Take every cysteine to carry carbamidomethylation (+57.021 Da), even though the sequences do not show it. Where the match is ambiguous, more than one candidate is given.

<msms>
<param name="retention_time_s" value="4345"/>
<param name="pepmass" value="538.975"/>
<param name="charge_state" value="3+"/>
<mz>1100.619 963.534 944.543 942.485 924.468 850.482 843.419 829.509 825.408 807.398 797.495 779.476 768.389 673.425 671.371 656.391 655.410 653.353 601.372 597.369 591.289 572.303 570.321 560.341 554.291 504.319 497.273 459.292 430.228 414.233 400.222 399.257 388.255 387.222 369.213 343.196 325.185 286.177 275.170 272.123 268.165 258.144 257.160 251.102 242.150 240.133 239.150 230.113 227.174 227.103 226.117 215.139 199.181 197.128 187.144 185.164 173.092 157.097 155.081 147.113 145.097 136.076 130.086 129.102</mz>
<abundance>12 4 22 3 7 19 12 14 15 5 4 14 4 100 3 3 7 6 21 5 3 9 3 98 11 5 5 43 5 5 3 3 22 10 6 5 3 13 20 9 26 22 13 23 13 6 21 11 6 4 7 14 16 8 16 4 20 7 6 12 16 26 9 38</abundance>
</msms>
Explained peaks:
| m/z | ion |
|---|---|
| 673.425 | y6 |
| 560.341 | y5 |
| 459.292 | y4 |
| 129.102 | y1-H2O |
| 268.165 | b3-H2O |
| 944.543 | y9 |
| 258.144 | y2-NH3 |
| 388.255 | y3 |
| 275.170 | y2 |
| 173.092 | b2 |
| 145.097 | a2 |
| 187.144 | TL-CO internal |
| 825.408 | b9-H2O |
| 829.509 | y8 |
| 215.139 | TL internal |
| 257.160 | y2-H2O |
| 242.150 | LQ internal |
| 286.177 | b3 |
| 147.113 | y1 |
| 843.419 | b9 |
| 1100.619 | y11 |
| 230.113 | TQ internal |
| 554.291 | b6-H2O |
| 387.222 | b4 |
| 572.303 | b6 |
| 130.086 | y1-NH3 |
| 272.123 | GVN[Deamidated] internal |
| 197.128 | TL-H2O internal |
| 655.410 | y6-H2O |
| 157.097 | GV internal |
| 924.468 | b10-H2O |
| 653.353 | b7-H2O |
| 369.213 | b4-H2O |
| 155.081 | b2-H2O |
| 497.273 | b5-H2O |
| 343.196 | LTQ internal |
| 414.233 | TALQ internal |
| 768.389 | b8-H2O |
| 942.485 | b10 |
| 656.391 | y6-NH3 |
| 671.371 | b7 |
| 399.257 | LTAL internal |
| 325.185 | LTQ-H2O internal |
Possible identities:
* ATLTQGVN[Deamidated]GVLTALQK | 0.99
PTMs: deamidation on N8
Molecular formula: C70H123N19O24
Share of listed intensity explained: 78%
Bonds covered: 14 of 15
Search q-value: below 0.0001
Source protein: Uncharacterized protein (SMACR_01474, A0A8S8ZUC3)
Residues: 891-906
Species: Sordaria macrospora
Precursor neutral mass: 1613.903 Da

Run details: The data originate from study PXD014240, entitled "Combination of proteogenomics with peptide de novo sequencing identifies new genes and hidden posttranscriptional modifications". Taxonomy: Sordaria macrospora. The digestion used trypsin.